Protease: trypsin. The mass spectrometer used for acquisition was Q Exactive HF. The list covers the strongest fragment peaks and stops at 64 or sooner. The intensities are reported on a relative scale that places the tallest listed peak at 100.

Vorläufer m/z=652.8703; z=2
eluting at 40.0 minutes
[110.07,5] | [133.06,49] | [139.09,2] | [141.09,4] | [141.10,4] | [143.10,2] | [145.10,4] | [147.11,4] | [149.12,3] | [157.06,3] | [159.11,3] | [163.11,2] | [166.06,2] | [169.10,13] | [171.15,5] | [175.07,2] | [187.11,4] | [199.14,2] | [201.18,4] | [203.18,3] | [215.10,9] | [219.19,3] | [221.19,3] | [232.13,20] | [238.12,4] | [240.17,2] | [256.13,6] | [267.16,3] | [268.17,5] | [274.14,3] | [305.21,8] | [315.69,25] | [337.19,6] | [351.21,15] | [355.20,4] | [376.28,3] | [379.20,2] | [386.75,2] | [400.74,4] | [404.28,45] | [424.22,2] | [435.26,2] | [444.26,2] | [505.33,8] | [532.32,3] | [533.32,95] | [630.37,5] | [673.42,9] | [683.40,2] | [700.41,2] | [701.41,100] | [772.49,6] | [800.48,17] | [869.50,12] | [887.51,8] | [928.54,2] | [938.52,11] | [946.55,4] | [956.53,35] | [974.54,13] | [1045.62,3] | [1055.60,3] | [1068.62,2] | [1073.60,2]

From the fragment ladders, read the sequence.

Precursor (2+) at m/z 652.8703: neutral mass 1303.726 Da.

b ions in order from the N-terminus, measured from a proton (1.007):
b1 404.28: +403.27 = V with the terminal +304.21
b2 533.32: +129.04 = E
b3 630.37: +97.05 = P
b4 701.41: +71.04 = A
b5 800.48: +99.07 = V
b6 887.51: +87.03 = S
b7 974.54: +87.03 = S
b8 1073.60: +99.06 = V
MH+ - H2O - last b ion: 213.12 = perhaps G + R, or N + V (order unknown)

Partial sequence: (+304.21)-VEPAVSSV(213.12 Da).

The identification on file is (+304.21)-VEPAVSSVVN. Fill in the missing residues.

The gap of 213.12 is VN, calculated 213.111.
Calculated mass 1303.729 Da; observed 1303.726 Da.

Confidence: almost certain
Assignments: y1 (133.06), internal-PA-CO (141.10), internal-SS-H2O (157.06), internal-PA (169.10), internal-SS (175.07), internal-VS (187.11), internal-VV (199.14), y2-NH3 (215.10), y2 (232.13), internal-VSS-H2O (256.13), internal-VSS (274.14), a1 (376.28), b1 (404.28), a2 (505.33), b2 (533.32), b3 (630.37), a4 (673.42), b4-H2O (683.40), b4 (701.41), a5 (772.49), b5 (800.48), b6-H2O (869.50), b6 (887.51), a7 (946.55), b7-H2O (956.53), b7 (974.54), a8 (1045.62), b8-H2O (1055.60), b8 (1073.60)